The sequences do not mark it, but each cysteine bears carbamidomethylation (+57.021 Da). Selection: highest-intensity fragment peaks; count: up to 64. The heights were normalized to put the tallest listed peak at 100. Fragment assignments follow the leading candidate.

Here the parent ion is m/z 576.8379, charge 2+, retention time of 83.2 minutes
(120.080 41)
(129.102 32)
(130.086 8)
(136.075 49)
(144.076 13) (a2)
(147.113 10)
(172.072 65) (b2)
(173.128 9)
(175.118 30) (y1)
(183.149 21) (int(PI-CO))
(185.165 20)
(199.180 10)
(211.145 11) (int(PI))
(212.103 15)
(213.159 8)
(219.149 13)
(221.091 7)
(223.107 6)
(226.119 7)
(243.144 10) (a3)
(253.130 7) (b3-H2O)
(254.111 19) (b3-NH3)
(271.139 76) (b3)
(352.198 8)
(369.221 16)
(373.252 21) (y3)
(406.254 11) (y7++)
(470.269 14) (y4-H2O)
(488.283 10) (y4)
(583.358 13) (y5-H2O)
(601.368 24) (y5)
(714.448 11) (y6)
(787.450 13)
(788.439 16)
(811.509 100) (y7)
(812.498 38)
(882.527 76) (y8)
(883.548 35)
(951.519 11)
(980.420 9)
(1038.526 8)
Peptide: NGVAPIIDVVR
ID confidence: firm, 99%
Modified residues: none; Intensity explained: 58%; Bonds covered: 8 of 10; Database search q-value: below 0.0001

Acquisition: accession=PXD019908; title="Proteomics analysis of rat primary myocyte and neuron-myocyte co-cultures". The sample material stems from Rattus norvegicus. Digestion protease: trypsin. Note that the instrument was Q Exactive.